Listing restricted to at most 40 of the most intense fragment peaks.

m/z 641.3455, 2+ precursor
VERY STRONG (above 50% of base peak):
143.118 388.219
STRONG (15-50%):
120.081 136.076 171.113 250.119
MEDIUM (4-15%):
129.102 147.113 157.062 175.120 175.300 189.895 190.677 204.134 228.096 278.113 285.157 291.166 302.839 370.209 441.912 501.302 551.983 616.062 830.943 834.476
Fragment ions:
ion	m/z
y1	147.113
y2	204.134
y3	291.166
y4	388.219
y5	501.302
y8	834.476
b2	171.113
b3	285.157
y1-H2O	129.102
y4-H2O	370.209
a2	143.118
int NY-CO	250.119
int NY	278.113
imm Y	136.076
Ranking:
* GINYGIYLPSGK (99%)
PTMs: none; Precursor error: -0.0 ppm; Order not fixed by the main ion series: G1-I2, G5-Y7

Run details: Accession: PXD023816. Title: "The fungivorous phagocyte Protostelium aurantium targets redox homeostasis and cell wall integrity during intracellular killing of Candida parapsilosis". Species listed for the study: Lodderomyces parapsilosis and Planoprotostelium fungivorum. Recorded for this sample: material: amoeba trophozoite cytoplasmic granules; medium: 2 mM phosphate buffer with Candida parapsilosis as food; extract: 2% acetic acid extract of membrane pellet, 10 kDa concentrated. The digesting enzyme was trypsin. Instrument = Q Exactive HF.